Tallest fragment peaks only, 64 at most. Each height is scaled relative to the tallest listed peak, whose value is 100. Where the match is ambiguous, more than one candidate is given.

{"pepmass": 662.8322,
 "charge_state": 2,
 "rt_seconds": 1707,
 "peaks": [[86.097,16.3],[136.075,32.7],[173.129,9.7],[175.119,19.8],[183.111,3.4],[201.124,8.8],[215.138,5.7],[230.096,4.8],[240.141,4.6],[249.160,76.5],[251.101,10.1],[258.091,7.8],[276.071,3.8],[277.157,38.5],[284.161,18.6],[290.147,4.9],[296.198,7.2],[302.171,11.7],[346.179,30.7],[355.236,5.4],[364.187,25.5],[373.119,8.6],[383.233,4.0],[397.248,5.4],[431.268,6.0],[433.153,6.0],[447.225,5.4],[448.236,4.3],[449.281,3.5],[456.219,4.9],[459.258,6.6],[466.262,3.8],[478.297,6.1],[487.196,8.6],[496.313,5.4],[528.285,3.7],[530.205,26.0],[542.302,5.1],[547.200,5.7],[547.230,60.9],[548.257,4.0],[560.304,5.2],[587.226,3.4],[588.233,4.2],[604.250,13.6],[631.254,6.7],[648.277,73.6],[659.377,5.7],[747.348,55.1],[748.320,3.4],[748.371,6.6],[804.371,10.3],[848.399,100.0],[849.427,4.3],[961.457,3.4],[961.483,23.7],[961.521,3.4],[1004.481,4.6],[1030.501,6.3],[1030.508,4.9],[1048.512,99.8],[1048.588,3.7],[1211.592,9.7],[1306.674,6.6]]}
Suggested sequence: LYSLTVTPC(+57.02)DR
Confidence: confident, 99%
Lower-ranked matches: n/a
Modified residues: carbamidomethylation on C9; Monoisotopic mass: 1323.6493 Da; Precursor error: +0.4 ppm; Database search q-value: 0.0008; Precursor neutral mass: 1323.650 Da; Stretches of unproven order: L1-Y2, P8-C9
Explained peaks:
| m/z | ion |
|---|---|
| 86.10 | immonium L/I |
| 136.08 | immonium Y |
| 173.13 | SL-CO internal |
| 175.12 | y1 |
| 201.12 | SL internal |
| 215.14 | LT internal |
| 230.10 | PC(+57.02)-CO internal |
| 249.16 | a2 |
| 251.10 | YS internal |
| 258.09 | PC(+57.02) internal |
| 277.16 | b2 |
| 284.16 | SLT-H2O internal |
| 290.15 | y2 |
| 302.17 | SLT internal |
| 346.18 | b3-H2O |
| 364.19 | b3 |
| 373.12 | PC(+57.02)D internal |
| 433.15 | y3-NH3 |
| 459.26 | b4-H2O |
| 530.21 | y4-NH3 |
| 547.23 | y4 |
| 560.30 | b5-H2O |
| 631.25 | y5-NH3 |
| 648.28 | y5 |
| 659.38 | b6-H2O |
| 747.35 | y6 |
| 848.40 | y7 |
| 961.48 | y8 |
| 1030.50 | y9-H2O |
| 1048.51 | y9 |

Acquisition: Sample species: Schistosoma haematobium. First in-depth proteomic characterisation of Schistosoma haematobium extracts that interact with the host: adult excretory/secretory products, adult tegument, egg excretory/secretory products and soluble egg antigens. Adult ES, tegument and egg ES were fractionated by OFFGEL electrophoresis into 24 fractions per replicate, while soluble egg antigen samples were digested in solution; numbers of replicates differ between extracts. Recorded for this sample: run type: fraction series; strain: Egyptian strain; extract: OFFGEL fraction, trypsin digest; fraction: 11. Protein cleavage by trypsin. The data come from TripleTOF 5600.